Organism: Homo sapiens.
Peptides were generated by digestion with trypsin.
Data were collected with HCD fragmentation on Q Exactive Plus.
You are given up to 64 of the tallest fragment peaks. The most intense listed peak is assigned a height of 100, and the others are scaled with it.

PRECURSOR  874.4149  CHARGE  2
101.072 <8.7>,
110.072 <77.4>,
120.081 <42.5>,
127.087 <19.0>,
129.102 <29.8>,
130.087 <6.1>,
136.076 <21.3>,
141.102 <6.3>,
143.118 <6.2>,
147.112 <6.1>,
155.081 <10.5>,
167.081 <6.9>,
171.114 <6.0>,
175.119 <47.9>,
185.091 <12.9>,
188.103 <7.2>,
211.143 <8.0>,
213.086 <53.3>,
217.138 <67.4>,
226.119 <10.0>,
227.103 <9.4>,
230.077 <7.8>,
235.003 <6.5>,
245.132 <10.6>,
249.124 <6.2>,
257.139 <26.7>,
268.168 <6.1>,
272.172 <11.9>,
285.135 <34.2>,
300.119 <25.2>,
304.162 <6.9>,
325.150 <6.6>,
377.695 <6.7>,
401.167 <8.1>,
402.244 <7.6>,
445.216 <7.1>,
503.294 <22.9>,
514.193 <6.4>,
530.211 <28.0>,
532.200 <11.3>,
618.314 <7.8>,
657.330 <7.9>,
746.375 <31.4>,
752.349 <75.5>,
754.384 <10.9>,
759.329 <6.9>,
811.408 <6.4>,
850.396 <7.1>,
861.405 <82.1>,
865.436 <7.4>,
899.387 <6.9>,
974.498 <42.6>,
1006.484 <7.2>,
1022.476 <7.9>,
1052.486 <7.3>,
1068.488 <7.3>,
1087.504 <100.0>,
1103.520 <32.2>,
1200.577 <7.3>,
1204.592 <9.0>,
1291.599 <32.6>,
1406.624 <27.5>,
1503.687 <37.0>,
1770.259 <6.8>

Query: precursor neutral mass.
Multiplying (m/z − 1.00728) by 2 gives a neutral mass of 1746.815 Da.

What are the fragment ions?
175.119 y1 +R | 402.244 y3 +IN | 503.294 y4 +T | 618.314 y5 +D | 746.375 y6 +Q | 861.405 y7 +D | 974.498 y8 +I | 1103.520 y9 +E | 1204.592 y10 +T | 1291.599 y11 +S | 1406.624 y12 +D | 1503.687 y13 +P | 752.349 y13^2+ | 245.132 b2 +ML | 217.138 a2 | 185.091 internal PD-CO | 211.143 internal LP | 213.086 internal PD | 300.119 internal PDS | 401.167 internal PDST | 530.211 internal PDSTE | 101.072 immonium Q

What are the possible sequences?
MLPDSTEIDQDTINR
P(correct): 99%
Other candidates: none found